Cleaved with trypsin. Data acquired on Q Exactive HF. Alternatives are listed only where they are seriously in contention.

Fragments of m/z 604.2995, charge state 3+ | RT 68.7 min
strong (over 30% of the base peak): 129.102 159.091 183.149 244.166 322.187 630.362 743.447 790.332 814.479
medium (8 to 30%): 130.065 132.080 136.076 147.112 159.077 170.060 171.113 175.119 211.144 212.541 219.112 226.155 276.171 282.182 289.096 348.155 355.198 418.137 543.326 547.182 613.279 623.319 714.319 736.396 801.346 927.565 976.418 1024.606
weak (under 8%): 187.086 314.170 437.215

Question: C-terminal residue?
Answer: Lysine, i.e. K.

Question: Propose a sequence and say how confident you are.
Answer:
1. FKFAEIVWC(cam)QEEPK: 99%

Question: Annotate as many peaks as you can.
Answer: 129.102 [y1-H2O] | 147.112 [y1] | 159.091 [immonium W] | 226.155 [y2-H2O] | 244.166 [y2] | 276.171 [b2] | 314.170 [internal-AEI] | 348.155 [internal-FAE] | 355.198 [y3-H2O] | 418.137 [internal-C(cam)QE] | 547.182 [internal-C(cam)QEE] | 613.279 [y5-NH3] | 623.319 [b5] | 736.396 [b6] | 790.332 [y6] | 976.418 [y7]

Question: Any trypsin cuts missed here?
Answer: 1, after K2.

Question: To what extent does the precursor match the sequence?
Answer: m/z (calc) = 604.2993; error = +0.4 ppm.